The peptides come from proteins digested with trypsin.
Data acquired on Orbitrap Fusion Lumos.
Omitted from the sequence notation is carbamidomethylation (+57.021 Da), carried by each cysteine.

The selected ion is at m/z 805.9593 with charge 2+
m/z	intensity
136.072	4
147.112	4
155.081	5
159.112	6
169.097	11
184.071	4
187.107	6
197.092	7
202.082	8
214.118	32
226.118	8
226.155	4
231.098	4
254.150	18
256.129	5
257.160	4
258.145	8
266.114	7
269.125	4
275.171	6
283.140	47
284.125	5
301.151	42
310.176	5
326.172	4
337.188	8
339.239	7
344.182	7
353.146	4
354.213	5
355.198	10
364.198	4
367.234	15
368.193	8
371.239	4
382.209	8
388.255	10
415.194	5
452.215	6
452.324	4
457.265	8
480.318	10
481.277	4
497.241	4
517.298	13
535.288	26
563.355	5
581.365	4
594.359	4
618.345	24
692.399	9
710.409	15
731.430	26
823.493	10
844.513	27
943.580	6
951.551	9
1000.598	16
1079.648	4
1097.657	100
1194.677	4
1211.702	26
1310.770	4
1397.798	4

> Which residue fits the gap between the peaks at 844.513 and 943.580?
They sit 99.067 apart, and that matches valine (V) (residue mass 99.068).

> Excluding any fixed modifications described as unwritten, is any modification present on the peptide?
Negative.

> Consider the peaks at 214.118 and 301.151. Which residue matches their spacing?
With a residue mass of 87.032, serine (S) matches the gap of 87.033.

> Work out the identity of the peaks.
{"y1 +K": 147.112, "y2 +Q": 275.171, "y3 +L": 388.255, "y4 +E": 517.298, "y5 +T": 618.345, "y6 +L": 731.430, "y7 +I": 844.513, "y8 +V": 943.580, "y9 +G": 1000.598, "y10 +P": 1097.657, "y11 +N": 1211.702, "y12 +V": 1310.770, "y13 +S": 1397.798, "b2 +VN": 214.118, "b3 +S": 301.151, "y2-H2O": 257.160, "y2-NH3": 258.145, "y10-H2O": 1079.648, "y11-NH3": 1194.677, "b2-NH3": 197.092, "b3-H2O": 283.140, "b3-NH3": 284.125, "b4-H2O": 382.209, "int(PG)": 155.081, "int(SV-CO)": 159.112, "int(SV-H2O)": 169.097, "int(NS-H2O)": 184.071, "int(SV)": 187.107, "int(NS)": 202.082, "int(TE)": 231.098, "int(PGV)": 254.150, "int(NPG)": 269.125, "int(LTE-H2O)": 326.172, "int(LTE)": 344.182, "int(PGVI)": 367.234, "int(VNPG)": 368.193, "int(NSVN)": 415.194, "int(ILTE)": 457.265, "int(PGVIL)": 480.318, "int(PGVILT)": 581.365}

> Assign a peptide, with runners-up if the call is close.
VNSVNPGVILTELQK, very high

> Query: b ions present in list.
b2 and b3.

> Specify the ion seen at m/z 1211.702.
m/z 1211.702 is due to y11, that is, the last 11 residues (NPGVILTELQK), charge 1+.

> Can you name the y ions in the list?
y1, y2, y3, y4, y5, y6, y7, y8, y9, y10, y11, y12 and y13.

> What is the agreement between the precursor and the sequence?
The calculated m/z is 805.9592, so the error is +0.1 ppm.